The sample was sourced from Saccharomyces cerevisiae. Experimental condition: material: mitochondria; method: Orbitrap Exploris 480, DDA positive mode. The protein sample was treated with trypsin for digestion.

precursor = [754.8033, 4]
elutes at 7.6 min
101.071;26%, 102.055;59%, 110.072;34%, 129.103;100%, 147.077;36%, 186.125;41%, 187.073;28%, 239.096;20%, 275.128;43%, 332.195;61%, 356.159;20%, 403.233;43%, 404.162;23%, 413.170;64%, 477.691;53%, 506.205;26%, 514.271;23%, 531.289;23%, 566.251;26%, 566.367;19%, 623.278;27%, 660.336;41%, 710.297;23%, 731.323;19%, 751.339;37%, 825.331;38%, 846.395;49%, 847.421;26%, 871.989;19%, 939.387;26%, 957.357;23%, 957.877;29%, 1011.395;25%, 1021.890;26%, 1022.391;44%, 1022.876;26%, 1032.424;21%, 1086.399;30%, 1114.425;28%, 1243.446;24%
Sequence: HHQYGSDEGEQDYHDDEQGEEQAGKQ, almost certain, 99%
Modifications: none; Elemental formula: C122H170N38O53; Calculated mass: 3015.1775 Da; Cleavages seen: 16 of 25; Protein: Protein HBT1 (HBT1, Q07653); Location: 1000-1025; Residues whose order the peaks leave open: Q3-Y4, E10-D16, G24-K25
Fragment ions: imm. Q (101.071), imm. E (102.055), imm. H (110.072), y1 (147.077), int(GK) (186.125), int(EG) (187.073), b2 (275.128), y3 (332.195), y4 (403.233), b7-H2O^2+ (404.162), b7^2+ (413.170), b8^2+ (477.691), b9^2+ (506.205), y5-NH3 (514.271), y5 (531.289), b4 (566.251), b5 (623.278), y6 (660.336), b6 (710.297), b7 (825.331), y8 (846.395), b22^3+ (871.989), b16^2+ (957.357), b9 (1011.395), b17^2+ (1021.890), b17^2+ 13C (1022.391), b19^2+ (1114.425), b21^2+ (1243.446)